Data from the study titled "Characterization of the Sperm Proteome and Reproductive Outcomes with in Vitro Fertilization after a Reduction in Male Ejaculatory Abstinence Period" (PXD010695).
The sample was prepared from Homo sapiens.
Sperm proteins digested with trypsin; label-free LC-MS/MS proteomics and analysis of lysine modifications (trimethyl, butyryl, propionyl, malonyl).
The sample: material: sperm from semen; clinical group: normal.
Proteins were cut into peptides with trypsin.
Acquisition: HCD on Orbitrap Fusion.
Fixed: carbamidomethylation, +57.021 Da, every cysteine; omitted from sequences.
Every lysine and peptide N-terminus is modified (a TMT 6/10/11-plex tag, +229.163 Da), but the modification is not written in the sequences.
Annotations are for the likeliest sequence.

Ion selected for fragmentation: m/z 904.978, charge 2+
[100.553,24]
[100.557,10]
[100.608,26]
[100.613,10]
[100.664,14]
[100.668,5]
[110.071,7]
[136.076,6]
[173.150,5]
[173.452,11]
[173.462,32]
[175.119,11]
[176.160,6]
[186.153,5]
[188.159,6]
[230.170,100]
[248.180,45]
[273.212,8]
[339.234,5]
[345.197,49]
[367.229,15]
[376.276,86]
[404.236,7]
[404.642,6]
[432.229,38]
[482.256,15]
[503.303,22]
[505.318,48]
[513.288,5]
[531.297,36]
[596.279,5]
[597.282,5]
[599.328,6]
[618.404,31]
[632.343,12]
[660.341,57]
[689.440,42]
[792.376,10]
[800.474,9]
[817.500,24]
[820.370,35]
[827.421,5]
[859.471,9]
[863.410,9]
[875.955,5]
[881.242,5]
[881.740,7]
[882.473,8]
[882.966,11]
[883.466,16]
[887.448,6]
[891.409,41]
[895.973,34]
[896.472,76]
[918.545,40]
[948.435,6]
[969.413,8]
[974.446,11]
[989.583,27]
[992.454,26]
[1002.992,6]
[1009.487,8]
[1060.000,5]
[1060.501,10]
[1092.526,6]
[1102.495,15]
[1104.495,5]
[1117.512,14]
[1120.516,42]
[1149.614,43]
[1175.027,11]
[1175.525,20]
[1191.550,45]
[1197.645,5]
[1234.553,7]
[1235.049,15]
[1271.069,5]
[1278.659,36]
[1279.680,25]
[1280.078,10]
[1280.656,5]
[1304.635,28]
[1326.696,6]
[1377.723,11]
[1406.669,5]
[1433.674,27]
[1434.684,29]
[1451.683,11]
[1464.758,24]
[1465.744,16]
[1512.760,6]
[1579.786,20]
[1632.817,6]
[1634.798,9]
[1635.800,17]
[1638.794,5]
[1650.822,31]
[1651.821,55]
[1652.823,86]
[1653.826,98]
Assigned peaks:
- 230.170: intact tag
- 376.276: y1
- 896.472: parent-NH3(2+)
- 660.341: b4
- 345.197: b1
- 505.318: y2
- 1191.550: b9
- 1149.614: y8
- 689.440: y4
- 1120.516: b8
- 891.409: b6
- 918.545: y6
- 432.229: b2
- 1278.659: y9
- 531.297: b3
- 820.370: b5
- 895.973: parent-H2O(2+)
- 618.404: y3
- 1434.684: b11 iso1
- 1304.635: b10
- 1433.674: b11
- 989.583: y7
- 992.454: b7
- 1464.758: y11
- 817.500: y5
- 503.303: a3
- 1102.495: b8-H2O
- 632.343: a4
- 974.446: b7-H2O
- 1377.723: y10
- 792.376: a5
- 800.474: y5-NH3
- 863.410: a6
- 404.236: a2
- 1092.526: a8
- 513.288: b3-H2O
Best hit: DSVECATQALEK (confidence 99%)
Mods: only the fixed ones
Formula: C70[13C]8H131N17[15N]2O27S
Monoisotopic mass: 1807.9392 Da
Intensity explained: 57%
Bonds covered: 11 of 11
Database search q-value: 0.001
Taxon: Homo sapiens
Peptide ends: one end was not made by the enzyme
Residues the ladder does not order: none